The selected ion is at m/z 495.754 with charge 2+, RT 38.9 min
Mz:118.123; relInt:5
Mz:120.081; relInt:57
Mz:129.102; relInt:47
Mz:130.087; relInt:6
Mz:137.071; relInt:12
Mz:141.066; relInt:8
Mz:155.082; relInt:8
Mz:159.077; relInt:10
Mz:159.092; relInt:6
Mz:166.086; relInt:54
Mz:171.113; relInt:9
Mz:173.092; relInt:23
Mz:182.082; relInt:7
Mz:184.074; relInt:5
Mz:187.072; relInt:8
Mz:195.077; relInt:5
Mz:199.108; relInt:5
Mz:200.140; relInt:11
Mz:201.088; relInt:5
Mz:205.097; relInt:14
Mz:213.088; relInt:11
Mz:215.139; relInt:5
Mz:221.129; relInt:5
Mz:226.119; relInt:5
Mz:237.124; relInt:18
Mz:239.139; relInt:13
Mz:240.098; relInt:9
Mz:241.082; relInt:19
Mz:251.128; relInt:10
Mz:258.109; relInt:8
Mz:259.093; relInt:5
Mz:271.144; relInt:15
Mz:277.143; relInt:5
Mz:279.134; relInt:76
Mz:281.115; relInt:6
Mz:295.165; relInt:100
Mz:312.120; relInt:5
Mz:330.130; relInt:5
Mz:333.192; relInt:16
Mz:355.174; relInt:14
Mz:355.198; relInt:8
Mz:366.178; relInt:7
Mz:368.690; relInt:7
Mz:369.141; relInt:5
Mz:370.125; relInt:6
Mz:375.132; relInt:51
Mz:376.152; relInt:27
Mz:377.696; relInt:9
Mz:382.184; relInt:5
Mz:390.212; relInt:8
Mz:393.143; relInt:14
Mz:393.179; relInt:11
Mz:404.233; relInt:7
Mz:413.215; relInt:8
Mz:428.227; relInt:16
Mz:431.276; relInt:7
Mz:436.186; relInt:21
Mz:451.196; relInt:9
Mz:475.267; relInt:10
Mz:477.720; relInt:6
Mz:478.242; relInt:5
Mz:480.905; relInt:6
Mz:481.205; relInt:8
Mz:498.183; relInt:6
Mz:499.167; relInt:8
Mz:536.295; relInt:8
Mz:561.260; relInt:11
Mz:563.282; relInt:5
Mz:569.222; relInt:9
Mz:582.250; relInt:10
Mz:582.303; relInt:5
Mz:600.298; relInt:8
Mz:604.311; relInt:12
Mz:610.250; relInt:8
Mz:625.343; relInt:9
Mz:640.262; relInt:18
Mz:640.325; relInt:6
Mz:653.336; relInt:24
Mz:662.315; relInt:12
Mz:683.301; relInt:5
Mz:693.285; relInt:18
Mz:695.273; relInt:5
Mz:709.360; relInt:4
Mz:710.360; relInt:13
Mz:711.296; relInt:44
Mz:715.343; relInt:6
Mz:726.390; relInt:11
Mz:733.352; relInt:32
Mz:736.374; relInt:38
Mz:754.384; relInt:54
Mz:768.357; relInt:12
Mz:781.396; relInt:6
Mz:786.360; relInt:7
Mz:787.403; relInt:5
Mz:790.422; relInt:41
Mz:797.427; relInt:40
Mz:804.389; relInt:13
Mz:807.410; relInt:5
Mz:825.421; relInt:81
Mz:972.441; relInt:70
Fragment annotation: y1 (166.086) | y2 (237.124) | y6 (563.282) | y8 (790.422) | b2 (201.088) | b4 (428.227) | b6 (582.303) | b7 (653.336) | b8 (754.384) | b8++ (377.696) | b9 (825.421) | b9++ (413.215) | b8-H2O (736.374) | b8-H2O++ (368.690) | b9-H2O (807.410) | a2 (173.092) | a7 (625.343) | a8 (726.390) | a9 (797.427) | internal-PGA (226.119) | imm(F) (120.081)
ID: AEARPGATAF, probability 99%
Formula: C43H67N13O14; Theoretical neutral mass: 989.4930 Da; Intensity explained: 32%; Bonds covered: 6 of 9; Taxon: Homo sapiens; Measured neutral mass: 989.493 Da

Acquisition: Derived from Homo sapiens. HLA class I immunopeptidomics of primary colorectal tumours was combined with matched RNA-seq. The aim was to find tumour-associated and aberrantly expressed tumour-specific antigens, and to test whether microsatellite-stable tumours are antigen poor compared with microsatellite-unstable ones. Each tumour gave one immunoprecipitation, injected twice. Experimental condition: material: primary tumor tissue (sigmoid colon); clinical group: colon adenocarcinoma; extract: HLA class I peptides (W6/32 immunoprecipitation). Take into account that no protease digestion was applied to these peptides. Mass spectrometer used: Orbitrap Ascend.